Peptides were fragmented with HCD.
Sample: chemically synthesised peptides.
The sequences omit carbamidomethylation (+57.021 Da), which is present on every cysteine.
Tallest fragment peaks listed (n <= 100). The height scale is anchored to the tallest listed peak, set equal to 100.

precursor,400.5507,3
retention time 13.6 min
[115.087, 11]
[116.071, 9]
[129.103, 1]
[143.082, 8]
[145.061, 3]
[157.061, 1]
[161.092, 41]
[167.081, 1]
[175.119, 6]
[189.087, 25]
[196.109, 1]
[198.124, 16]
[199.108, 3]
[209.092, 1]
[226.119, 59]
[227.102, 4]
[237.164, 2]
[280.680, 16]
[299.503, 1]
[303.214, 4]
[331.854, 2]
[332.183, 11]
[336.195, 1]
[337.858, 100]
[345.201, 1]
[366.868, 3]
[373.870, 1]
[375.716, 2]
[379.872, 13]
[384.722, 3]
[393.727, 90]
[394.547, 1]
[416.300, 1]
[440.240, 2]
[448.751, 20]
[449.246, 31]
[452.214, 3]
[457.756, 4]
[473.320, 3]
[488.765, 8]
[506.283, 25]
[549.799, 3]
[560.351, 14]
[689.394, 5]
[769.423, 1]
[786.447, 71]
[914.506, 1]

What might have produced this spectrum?
TSPQPESGIKR
Match confidence: 99%

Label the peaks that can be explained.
{"int. SG": 145.061, "a(2)": 161.092, "y(1)": 175.119, "b(2)": 189.087, "int. PQ-28": 198.124, "int. PE-28": 199.108, "int. PE-18": 209.092, "int. PQ": 226.119, "int. PE": 227.102, "y(4)^2": 237.164, "y(5)^2": 280.680, "y(2)": 303.214, "y(6)-18^2": 336.195, "y(9)^3": 337.858, "y(6)^2": 345.201, "y(10)^3": 366.868, "y(7)-18^2": 384.722, "y(7)^2": 393.727, "prec-18^3": 394.547, "y(3)": 416.300, "y(8)-18^2": 448.751, "y(8)-17^2": 449.246, "int. PQPE": 452.214, "y(8)^2": 457.756, "y(4)": 473.320, "y(9)^2": 506.283, "y(10)^2": 549.799, "y(5)": 560.351, "y(6)": 689.394, "y(7)-17": 769.423, "y(7)": 786.447, "y(8)": 914.506}